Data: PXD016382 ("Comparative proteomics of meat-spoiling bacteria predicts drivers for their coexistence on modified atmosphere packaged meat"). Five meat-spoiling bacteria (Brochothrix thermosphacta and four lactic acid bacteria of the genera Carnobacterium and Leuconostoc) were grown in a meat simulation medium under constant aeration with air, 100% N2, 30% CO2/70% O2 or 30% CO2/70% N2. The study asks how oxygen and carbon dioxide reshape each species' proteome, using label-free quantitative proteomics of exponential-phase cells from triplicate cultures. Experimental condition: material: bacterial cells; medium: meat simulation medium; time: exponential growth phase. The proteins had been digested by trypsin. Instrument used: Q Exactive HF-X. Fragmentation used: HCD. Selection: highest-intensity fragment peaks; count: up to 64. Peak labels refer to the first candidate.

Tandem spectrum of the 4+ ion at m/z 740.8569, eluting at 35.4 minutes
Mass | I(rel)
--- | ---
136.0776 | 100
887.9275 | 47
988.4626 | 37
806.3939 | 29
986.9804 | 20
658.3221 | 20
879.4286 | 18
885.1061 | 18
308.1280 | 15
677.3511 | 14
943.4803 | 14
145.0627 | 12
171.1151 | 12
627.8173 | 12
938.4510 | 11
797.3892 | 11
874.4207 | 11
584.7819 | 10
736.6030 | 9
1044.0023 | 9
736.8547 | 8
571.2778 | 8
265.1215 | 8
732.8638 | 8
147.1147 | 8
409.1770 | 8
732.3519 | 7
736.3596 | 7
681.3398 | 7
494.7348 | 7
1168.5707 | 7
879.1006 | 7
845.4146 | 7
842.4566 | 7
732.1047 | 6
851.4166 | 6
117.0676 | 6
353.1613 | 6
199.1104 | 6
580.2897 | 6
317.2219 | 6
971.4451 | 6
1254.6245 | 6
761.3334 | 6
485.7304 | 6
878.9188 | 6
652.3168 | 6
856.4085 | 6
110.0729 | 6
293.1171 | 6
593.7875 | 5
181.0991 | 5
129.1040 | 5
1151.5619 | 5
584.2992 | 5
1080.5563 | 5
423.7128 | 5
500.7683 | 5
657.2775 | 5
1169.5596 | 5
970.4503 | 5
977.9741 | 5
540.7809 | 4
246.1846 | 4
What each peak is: 147.1147 is y1 +K | 246.1846 is y2 +V | 317.2219 is y3 +A | 1080.5563 is y10 | 540.7809 is y10(2+) | 584.2992 is y11(2+) +S | 1254.6245 is y12 +S | 627.8173 is y12(2+) | 677.3511 is y13(2+) +V | 806.3939 is y15(2+) +EE | 887.9275 is y16(2+) +Y | 938.4510 is y17(2+) +T | 986.9804 is y18(2+) +P | 658.3221 is y18(3+) | 1044.0023 is y19(2+) +N | 851.4166 is y24(3+) | 885.1061 is y25(3+) +T | 145.0627 is b2 +SG | 308.1280 is b3 +Y | 409.1770 is b4 +T | 761.3334 is b8 | 874.4207 is b9 +I | 988.4626 is b10 +N | 494.7348 is b10(2+) | 593.7875 is b12(2+) +PT | 129.1040 is y1-18 | 732.8638 is y14-18(2+) | 797.3892 is y15-18(2+) | 878.9188 is y16-18(2+) | 977.9741 is y18-18(2+) | 856.4085 is b9-18 | 970.4503 is b10-18 | 485.7304 is b10-18(2+) | 584.7819 is b12-18(2+) | 117.0676 is a2 | 736.3596 is prec-18(4+) | 736.6030 is prec-17(4+) | 171.1151 is int. AV | 181.0991 is int. PT-18 | 199.1104 is int. PT | 265.1215 is int. YT | 293.1171 is int. YE | 353.1613 is int. TGGH | 110.0729 is Imm-H | 136.0776 is Imm-Y | 736.8547 is prec-17(4+)+i
Match: SGYTGGHTINPTYEEVSSHTTGHTEAVK (0.99)
Modified residues: none
Precursor error: +13.5 ppm
Bonds covered: 16 of 27
Protein's organism: Leuconostoc gasicomitatum
Precursor neutral mass: 2959.398 Da
Residues whose order the peaks leave open: S1-G2, G5-T8, H19-E25